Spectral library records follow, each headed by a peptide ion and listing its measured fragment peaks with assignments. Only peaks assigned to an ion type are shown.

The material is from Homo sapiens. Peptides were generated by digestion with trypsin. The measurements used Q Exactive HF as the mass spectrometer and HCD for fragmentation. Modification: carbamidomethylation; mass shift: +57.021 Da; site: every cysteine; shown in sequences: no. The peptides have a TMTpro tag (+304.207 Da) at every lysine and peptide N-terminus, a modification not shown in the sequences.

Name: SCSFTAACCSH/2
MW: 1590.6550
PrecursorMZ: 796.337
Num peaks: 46
110.072 514 H immonium
120.081 53 F immonium
156.077 999 y1
173.092 18 internal TA
225.098 196 y2-H2O
230.060 20 internal CS-H2O
232.076 34 internal AC
243.109 356 y2
248.070 18 internal CS
303.113 22 internal AAC
305.215 90 intact tag
321.068 39 internal CC
364.252 18 a1
385.128 28 y3-H2O
392.107 18 internal ACC
392.246 106 b1
403.140 175 y3
408.101 40 internal CCS
524.285 25 a2
545.160 29 y4-H2O
552.278 78 b2
563.171 196 y4
611.316 36 a3
621.299 31 b3-H2O
634.208 155 y5
639.311 154 b3
705.245 101 y6
758.383 95 a4
768.367 32 b4-H2O
786.379 197 b4
806.292 59 y7
859.435 40 a5
869.420 82 b5-H2O
887.427 233 b5
930.472 37 a6
940.452 89 b6-H2O
953.364 28 y8
958.464 277 b6
1001.504 22 a7
1029.501 261 b7
1040.391 19 y9
1161.539 50 a8
1189.534 75 b8
1321.568 27 a9
1349.554 25 b9
1350.564 28 b9 13C
Est. probability: 99%

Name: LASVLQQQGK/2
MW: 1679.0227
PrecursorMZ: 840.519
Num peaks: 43
240.135 32 internal ASV-H2O
242.150 42 internal LQ
257.125 44 internal QQ
258.145 29 internal ASV
305.215 455 intact tag
390.304 303 a1
418.299 999 b1
451.320 404 y1
461.341 48 a2
489.336 584 b2
508.342 746 y2
548.372 63 a3
558.358 127 b3-H2O
576.368 703 b3
618.386 44 y3-H2O
619.375 144 y3-NH3
636.401 427 y3
647.442 192 a4
657.426 257 b4-H2O
675.436 697 b4
746.450 72 y4-H2O
747.433 220 y4-NH3
760.527 60 a5
764.460 383 y4
788.521 617 b5
831.518 39 prec-H2O²⁺
832.007 138 prec-NH3²⁺
875.492 206 y5-NH3
888.588 61 a6
892.517 338 y5
916.581 409 b6
988.580 34 y6-NH3
1005.601 429 y6
1016.646 35 a7
1044.641 240 b7
1104.671 111 y7
1144.703 29 a8
1172.698 154 b8
1174.685 32 y8-NH3
1191.702 209 y8
1229.724 63 b9
1245.721 41 y9-NH3
1262.740 254 y9
Est. probability: 99%

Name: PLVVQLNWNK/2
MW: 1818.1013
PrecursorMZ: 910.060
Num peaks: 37
159.092 25 W immonium
228.135 27 internal VQ
301.130 22 internal NW
305.214 552 intact tag
327.203 32 internal VVQ
374.273 51 a1
451.320 428 y1
487.356 262 a2
515.352 896 b2
548.335 40 y2-NH3
565.363 425 y2
586.425 251 a3
614.420 999 b3
685.494 57 a4
713.488 579 b4
734.412 34 y3-NH3
751.442 312 y3
813.551 39 a5
841.548 503 b5
848.456 67 y4-NH3
865.485 383 y4
901.550 62 prec-NH3²⁺
926.635 21 a6
954.632 252 b6
961.542 28 y5-NH3
978.570 245 y5
1040.678 28 a7
1068.676 217 b7
1089.601 148 y6-NH3
1106.629 186 y6
1188.673 47 y7-NH3
1205.695 222 y7
1254.748 69 b8
1287.727 32 y8-NH3
1304.766 59 y8
1368.794 34 b9
1369.796 34 b9 13C
Est. probability: 99%

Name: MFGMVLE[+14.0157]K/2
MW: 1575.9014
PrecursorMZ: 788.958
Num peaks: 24
120.081 149 F immonium
288.138 33 internal GMV
305.215 652 intact tag
336.138 50 internal FGM
408.260 393 a1
436.255 999 b1
451.321 874 y1
555.327 106 a2
583.325 414 b2
594.380 545 y2
640.346 402 b3
707.464 642 y3
743.392 241 a4
771.387 905 b4
779.953 32 prec-H2O²⁺
806.532 298 y4
842.462 169 a5
870.456 863 b5
937.577 100 y5
955.545 44 a6
983.540 556 b6
994.596 268 y6
1126.596 201 b7
1141.662 231 y7
Est. probability: 90%